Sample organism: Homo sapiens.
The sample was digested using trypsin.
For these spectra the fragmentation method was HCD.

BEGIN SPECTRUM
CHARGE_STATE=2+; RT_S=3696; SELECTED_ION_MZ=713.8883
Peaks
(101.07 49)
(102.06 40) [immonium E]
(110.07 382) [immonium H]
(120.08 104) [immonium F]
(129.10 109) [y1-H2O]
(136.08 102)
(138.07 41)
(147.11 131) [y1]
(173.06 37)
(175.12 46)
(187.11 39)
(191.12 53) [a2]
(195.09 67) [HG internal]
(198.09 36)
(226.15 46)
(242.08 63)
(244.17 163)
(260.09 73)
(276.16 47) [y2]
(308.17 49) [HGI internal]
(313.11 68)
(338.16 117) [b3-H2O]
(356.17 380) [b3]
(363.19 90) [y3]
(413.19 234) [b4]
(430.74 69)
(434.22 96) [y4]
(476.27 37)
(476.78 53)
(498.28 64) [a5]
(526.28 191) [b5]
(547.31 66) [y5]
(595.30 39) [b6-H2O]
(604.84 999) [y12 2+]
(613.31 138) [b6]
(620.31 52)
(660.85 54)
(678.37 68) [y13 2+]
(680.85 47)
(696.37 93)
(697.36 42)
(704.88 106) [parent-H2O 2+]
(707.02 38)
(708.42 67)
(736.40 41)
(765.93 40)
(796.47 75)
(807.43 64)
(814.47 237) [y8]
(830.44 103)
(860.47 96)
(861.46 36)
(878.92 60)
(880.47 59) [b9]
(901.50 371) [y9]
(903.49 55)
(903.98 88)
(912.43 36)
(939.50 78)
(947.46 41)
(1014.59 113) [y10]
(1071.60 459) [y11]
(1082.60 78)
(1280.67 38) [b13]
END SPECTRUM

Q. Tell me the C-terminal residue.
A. That is lysine (K).

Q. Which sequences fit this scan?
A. AFHGISPGLLASEK
ID confidence: 0.99